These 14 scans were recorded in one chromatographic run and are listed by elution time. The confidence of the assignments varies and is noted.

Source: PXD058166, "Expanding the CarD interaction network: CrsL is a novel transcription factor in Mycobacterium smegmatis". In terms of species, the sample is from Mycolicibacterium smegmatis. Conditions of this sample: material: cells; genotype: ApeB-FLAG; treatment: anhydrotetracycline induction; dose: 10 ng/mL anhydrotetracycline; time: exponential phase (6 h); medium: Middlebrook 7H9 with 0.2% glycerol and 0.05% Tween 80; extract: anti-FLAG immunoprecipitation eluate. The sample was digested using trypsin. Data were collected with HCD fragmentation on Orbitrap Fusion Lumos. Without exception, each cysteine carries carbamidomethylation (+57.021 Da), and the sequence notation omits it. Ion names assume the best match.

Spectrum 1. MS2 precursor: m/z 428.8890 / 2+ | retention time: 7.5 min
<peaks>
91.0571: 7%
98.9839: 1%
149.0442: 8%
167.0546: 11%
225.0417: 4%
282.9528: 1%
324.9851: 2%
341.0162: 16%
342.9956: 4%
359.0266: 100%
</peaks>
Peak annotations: none made
Assignment: unknown

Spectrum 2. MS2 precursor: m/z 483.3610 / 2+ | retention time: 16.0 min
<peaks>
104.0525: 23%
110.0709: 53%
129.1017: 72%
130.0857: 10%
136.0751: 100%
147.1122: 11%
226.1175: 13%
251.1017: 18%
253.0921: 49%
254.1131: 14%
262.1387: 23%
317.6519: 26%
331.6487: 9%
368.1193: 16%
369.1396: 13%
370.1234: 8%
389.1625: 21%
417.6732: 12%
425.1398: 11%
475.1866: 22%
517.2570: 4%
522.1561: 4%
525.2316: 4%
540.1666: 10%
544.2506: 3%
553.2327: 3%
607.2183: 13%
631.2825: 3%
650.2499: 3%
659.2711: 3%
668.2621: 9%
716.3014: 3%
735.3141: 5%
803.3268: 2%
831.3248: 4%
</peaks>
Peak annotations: none made
Assignment: not identified

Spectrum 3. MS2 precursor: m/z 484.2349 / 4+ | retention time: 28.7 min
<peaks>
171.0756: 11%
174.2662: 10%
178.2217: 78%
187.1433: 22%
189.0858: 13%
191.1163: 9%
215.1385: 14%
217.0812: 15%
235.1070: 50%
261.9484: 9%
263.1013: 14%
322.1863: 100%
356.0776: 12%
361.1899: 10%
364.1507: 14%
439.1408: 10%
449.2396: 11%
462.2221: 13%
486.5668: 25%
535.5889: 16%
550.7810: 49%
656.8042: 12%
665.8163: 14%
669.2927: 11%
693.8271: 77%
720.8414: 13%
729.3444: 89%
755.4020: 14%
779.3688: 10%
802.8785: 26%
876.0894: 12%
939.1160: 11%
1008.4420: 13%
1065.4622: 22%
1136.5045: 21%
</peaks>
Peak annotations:
m/z 322.1863: y(2) +FR
m/z 361.1899: y(6)++
m/z 550.7810: y(9)++ +HLE
m/z 693.8271: y(12)++ +GND
m/z 729.3444: y(13)++ +A
m/z 486.5668: y(13)+++
m/z 802.8785: y(14)++ +F
m/z 535.5889: y(14)+++
m/z 215.1385: b(2) +IT
m/z 656.8042: y(11)-NH3++
m/z 187.1433: a(2)
m/z 189.0858: int TD-CO
m/z 217.0812: int TD
m/z 235.1070: int DF-CO
m/z 263.1013: int DF
m/z 364.1507: int TDF
Assignment: ITDFAGNDHLEAGRDFR - good
PTMs: none
Error: +1.4 ppm
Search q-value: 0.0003
Protein's organism: Mycolicibacterium smegmatis

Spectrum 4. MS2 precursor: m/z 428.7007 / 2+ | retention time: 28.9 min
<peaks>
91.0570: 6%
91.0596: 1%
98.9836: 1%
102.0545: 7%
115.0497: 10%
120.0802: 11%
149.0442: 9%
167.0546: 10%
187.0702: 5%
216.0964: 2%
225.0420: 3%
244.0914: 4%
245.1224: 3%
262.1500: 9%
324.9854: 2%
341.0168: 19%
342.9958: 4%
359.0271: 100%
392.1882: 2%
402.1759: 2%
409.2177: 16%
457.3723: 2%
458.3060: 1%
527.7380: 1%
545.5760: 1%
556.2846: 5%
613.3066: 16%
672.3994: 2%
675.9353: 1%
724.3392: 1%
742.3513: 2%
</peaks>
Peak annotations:
m/z 262.1500: y(2) +SR
m/z 409.2177: y(3) +F
m/z 556.2846: y(4) +F
m/z 613.3066: y(5) +G
m/z 742.3513: y(6) +E
m/z 115.0497: b(2) +GG
m/z 244.0914: b(3) +E
m/z 245.1224: y(2)-NH3
m/z 392.1882: y(3)-NH3
m/z 724.3392: y(6)-H2O
m/z 216.0964: a(3)
m/z 102.0545: E immonium
m/z 120.0802: F immonium
Assignment: GGEGFFSR - firm
PTMs: none
Error: -0.8 ppm
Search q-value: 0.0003

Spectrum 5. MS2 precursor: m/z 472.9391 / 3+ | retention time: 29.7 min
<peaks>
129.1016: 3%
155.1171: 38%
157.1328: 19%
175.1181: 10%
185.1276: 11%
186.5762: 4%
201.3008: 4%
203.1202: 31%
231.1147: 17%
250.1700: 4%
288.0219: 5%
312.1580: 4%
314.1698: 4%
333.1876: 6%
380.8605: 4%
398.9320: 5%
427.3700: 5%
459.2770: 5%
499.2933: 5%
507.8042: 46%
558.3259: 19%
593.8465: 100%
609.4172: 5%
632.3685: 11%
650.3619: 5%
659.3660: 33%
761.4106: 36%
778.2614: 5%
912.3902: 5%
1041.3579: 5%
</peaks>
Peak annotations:
m/z 175.1181: y(1) +R
m/z 459.2770: y(8)++
m/z 507.8042: y(9)++ +P
m/z 558.3259: y(10)++ +T
m/z 593.8465: y(11)++ +A
m/z 659.3660: y(12)++ +M
m/z 231.1147: b(2) +VM
m/z 499.2933: y(9)-NH3++
m/z 650.3619: y(12)-H2O++
m/z 203.1202: a(2)
m/z 157.1328: int LA-CO
m/z 185.1276: int LA
Assignment: VMATPSTLATLRR - firm
PTMs: none
Error: +2.5 ppm
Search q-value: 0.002
Protein's organism: Mycolicibacterium smegmatis

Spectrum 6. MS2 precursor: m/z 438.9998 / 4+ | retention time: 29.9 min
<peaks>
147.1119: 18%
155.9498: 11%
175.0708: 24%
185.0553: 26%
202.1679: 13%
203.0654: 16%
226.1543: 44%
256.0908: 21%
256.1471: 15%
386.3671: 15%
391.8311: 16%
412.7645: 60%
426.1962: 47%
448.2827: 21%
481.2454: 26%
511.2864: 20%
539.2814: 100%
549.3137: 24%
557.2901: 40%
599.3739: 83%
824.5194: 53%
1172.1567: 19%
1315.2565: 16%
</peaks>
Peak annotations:
m/z 147.1119: y(1) +K
m/z 599.3739: y(5)
m/z 824.5194: y(7) +PK
m/z 412.7645: y(7)++
m/z 448.2827: y(8)++ +A
m/z 549.3137: y(10)++ +DS
m/z 557.2901: b(5)
m/z 426.1962: b(4)-H2O
m/z 539.2814: b(5)-H2O
m/z 175.0708: int DS-CO
m/z 185.0553: int DS-H2O
m/z 203.0654: int DS
m/z 226.1543: int PK
Assignment: EAKDLVDSAPKPLLEK - good
PTMs: none
Error: +1.8 ppm
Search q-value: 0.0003
Protein's organism: Mycolicibacterium smegmatis

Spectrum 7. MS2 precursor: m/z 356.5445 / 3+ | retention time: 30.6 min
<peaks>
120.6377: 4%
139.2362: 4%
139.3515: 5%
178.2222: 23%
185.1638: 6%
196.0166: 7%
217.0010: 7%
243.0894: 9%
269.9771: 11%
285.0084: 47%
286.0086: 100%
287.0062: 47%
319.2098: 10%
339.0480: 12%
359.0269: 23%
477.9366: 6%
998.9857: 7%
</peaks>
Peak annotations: none made
Assignment: unassigned

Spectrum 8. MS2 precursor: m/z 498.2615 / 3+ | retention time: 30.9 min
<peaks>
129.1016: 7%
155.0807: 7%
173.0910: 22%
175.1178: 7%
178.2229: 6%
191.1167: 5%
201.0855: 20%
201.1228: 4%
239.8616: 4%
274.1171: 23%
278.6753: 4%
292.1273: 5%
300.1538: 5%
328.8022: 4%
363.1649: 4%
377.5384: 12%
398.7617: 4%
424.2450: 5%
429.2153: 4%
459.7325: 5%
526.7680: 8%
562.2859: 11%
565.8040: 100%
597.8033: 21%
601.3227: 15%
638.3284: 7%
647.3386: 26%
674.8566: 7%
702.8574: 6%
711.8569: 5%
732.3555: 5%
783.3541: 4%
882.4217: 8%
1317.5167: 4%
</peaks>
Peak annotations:
m/z 175.1178: y(1) +R
m/z 424.2450: y(7)++
m/z 565.8040: y(10)++ +PAD
m/z 601.3227: y(11)++ +A
m/z 674.8566: y(12)++ +F
m/z 292.1273: b(3) +GSF
m/z 363.1649: b(4) +A
m/z 274.1171: b(3)-H2O
Assignment: GSFAPADRFQAAVR - good
PTMs: none
Error: +3.0 ppm
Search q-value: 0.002
Protein's organism: Mycolicibacterium smegmatis

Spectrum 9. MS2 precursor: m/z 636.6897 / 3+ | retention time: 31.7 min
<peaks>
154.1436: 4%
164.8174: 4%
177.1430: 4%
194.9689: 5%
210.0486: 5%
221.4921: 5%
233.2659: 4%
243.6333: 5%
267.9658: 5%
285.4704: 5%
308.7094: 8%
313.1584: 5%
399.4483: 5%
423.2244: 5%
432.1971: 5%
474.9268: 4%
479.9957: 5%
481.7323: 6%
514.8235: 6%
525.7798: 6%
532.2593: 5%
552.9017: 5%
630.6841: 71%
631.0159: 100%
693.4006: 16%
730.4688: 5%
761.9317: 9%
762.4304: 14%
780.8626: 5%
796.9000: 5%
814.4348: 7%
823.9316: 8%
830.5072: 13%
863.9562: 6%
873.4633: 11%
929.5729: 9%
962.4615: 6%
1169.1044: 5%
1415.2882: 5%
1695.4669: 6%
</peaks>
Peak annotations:
m/z 308.7094: y(5)++
m/z 830.5072: y(7) +VD
m/z 929.5729: y(8) +V
m/z 514.8235: y(9)++ +V
m/z 693.4006: y(12)++ +DIE
m/z 761.9317: y(13)++ +H
m/z 432.1971: b(7)-NH3++
m/z 962.4615: b(8)-NH3
m/z 481.7323: b(8)-NH3++
m/z 630.6841: parent-H2O+++
m/z 631.0159: parent-NH3+++
m/z 762.4304: y(13)++ iso1
Assignment: QEKHDIEVVVDRLTVK - good
PTMs: none
Error: -0.2 ppm
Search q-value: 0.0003
Protein's organism: Mycolicibacterium smegmatis

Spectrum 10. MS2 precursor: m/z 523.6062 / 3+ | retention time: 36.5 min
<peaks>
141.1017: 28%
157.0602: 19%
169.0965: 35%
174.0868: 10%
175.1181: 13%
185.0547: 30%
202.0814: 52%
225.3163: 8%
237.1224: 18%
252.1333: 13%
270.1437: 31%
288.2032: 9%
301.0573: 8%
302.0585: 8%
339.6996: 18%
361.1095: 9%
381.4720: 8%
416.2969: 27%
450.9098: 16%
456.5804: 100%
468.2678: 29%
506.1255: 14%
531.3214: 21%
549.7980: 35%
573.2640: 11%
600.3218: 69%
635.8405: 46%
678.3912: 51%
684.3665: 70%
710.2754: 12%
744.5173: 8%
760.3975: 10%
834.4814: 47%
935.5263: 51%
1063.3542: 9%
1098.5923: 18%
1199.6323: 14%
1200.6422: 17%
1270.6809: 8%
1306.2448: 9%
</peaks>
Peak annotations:
m/z 175.1181: y(1) +R
m/z 288.2032: y(2) +I
m/z 416.2969: y(3) +K
m/z 531.3214: y(4) +D
m/z 678.3912: y(5) +F
m/z 339.6996: y(5)++
m/z 834.4814: y(7) +GV
m/z 935.5263: y(8) +T
m/z 468.2678: y(8)++
m/z 1098.5923: y(9) +Y
m/z 549.7980: y(9)++
m/z 1199.6323: y(10) +T
m/z 600.3218: y(10)++
m/z 1270.6809: y(11) +A
m/z 635.8405: y(11)++
m/z 684.3665: y(12)++ +P
m/z 456.5804: y(12)+++
m/z 202.0814: b(2) +SN
m/z 185.0547: b(2)-NH3
m/z 174.0868: a(2)
m/z 141.1017: int PA-CO
m/z 169.0965: int PA
m/z 252.1333: int PAT-H2O
m/z 270.1437: int PAT
m/z 1200.6422: y(10) iso1
Assignment: SNPATYTGVFDKIR - firm
PTMs: none
Error: -1.7 ppm
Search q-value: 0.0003
Protein's organism: Mycolicibacterium smegmatis

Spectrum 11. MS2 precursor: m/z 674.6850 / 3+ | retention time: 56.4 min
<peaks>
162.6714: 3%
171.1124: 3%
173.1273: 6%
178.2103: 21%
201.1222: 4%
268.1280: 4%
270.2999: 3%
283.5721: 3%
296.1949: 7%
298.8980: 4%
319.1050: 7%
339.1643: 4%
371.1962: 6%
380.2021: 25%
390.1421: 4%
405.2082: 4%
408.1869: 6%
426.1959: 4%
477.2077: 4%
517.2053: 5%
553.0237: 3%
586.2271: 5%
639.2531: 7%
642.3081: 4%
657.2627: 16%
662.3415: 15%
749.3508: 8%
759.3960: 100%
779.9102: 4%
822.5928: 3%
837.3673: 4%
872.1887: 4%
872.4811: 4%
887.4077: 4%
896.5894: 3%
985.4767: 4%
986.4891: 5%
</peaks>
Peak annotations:
m/z 405.2082: y(3) +TER
m/z 662.3415: y(6) +GSL
m/z 759.3960: y(7) +P
m/z 380.2021: y(7)++
m/z 872.4811: y(8) +L
m/z 201.1222: b(2) +VT
m/z 371.1962: y(7)-H2O++
m/z 296.1949: b(3)-H2O
m/z 985.4767: b(10)-H2O
m/z 173.1273: a(2)
Assignment: VTIIDSGSTEFLPGSLTER - good
PTMs: none
Error: +0.7 ppm
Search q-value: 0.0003
Protein's organism: Mycolicibacterium smegmatis

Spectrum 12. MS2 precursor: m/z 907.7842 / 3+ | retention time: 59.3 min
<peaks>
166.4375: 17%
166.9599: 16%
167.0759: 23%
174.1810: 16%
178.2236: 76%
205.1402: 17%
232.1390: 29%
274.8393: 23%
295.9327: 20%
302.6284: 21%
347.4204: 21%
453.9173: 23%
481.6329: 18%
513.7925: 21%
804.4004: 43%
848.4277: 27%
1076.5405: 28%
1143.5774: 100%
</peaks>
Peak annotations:
m/z 232.1390: y(2) +GR
m/z 804.4004: y(7)
m/z 1143.5774: y(10) +PEL
m/z 848.4277: b(8)
m/z 1076.5405: b(10) +VE
Assignment: GMVFLGKDVEIQCTPELAQMEIGR - tentative

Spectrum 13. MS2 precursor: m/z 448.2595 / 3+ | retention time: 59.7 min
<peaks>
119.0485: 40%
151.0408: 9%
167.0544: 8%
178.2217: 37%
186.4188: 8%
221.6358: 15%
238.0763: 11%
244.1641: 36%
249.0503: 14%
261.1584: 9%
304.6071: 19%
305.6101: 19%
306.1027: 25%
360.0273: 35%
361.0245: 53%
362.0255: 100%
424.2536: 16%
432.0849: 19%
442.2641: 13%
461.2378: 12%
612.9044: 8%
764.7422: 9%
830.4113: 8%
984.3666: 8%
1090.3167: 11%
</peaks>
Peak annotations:
m/z 244.1641: y(2) +PK
m/z 442.2641: y(4) +PT
m/z 221.6358: y(4)++
m/z 261.1584: b(2) +FL
m/z 461.2378: b(4) +AE
m/z 424.2536: y(4)-H2O
Assignment: FLAELLDVPTPK - good
PTMs: none
Error: +1.7 ppm
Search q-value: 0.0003
Protein's organism: Mycolicibacterium smegmatis

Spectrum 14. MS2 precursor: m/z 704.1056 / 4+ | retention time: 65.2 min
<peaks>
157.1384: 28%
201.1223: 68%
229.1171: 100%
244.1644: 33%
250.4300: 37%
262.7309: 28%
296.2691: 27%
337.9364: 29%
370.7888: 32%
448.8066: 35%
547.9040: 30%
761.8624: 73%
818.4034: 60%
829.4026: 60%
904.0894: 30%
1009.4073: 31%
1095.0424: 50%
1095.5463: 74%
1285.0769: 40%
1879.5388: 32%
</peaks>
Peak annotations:
m/z 244.1644: y(2) +PK
m/z 761.8624: y(12)++
m/z 818.4034: y(13)++ +L
m/z 1095.0424: y(18)++
m/z 829.4026: y(21)+++ +PAE
m/z 229.1171: b(2) +DL
m/z 201.1223: a(2)
m/z 1095.5463: y(18)++ iso1
Assignment: DLVPAEPLDEVLADYDTWRNEKPK - good
PTMs: none
Error: +0.5 ppm
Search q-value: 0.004
Protein's organism: Mycolicibacterium smegmatis